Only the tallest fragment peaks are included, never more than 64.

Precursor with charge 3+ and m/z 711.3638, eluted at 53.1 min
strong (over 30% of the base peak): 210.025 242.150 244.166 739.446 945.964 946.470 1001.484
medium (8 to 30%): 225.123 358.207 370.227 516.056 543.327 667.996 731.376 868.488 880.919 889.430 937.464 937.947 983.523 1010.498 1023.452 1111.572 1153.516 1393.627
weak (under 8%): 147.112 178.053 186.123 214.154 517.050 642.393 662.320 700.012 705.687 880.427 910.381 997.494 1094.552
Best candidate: IQLNSDHNVQDEPVGKNPK [99%]
Modifications: none | Molecular formula: C90H146N28O32 | Calculated monoisotopic mass: 2131.0658 Da | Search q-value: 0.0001 | Precursor neutral mass: 2131.070 Da | Stretches of unproven order: I1-Q2, N4-D6, H7-V9, G15-K16
Fragment assignments: 147.112 y1, 244.166 y2, 358.207 y3, 543.327 y5, 642.393 y6, 739.446 y7, 370.227 y7²⁺, 868.488 y8, 983.523 y9, 1111.572 y10, 731.376 y13²⁺, 889.430 y16²⁺, 945.964 y17²⁺, 242.150 b2, 1393.627 b12, 1094.552 y10-NH3, 880.427 y16-H2O²⁺, 880.919 y16-NH3²⁺, 937.464 y17-NH3²⁺, 1001.484 y18-NH3²⁺, 225.123 b2-NH3, 214.154 a2, 705.687 prec-NH3³⁺, 186.123 int GK, 946.470 y17²⁺ M+1

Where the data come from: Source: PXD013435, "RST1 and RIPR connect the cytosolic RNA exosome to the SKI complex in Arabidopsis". Sample organism: Arabidopsis thaliana. Co-immunoprecipitation proteomics in Arabidopsis flower buds to identify partners of the cytosolic RNA exosome. GFP-tagged RST1, RIPR, RRP41, RRP45B/CER7 and RRP45A were used as baits, compared with control IPs (wild type or free GFP with anti-GFP antibodies, and anti-HA IPs). Sample details: strain: Col-0; material: flower buds. Enzyme: trypsin. The experiment used Q Exactive as its mass spectrometer.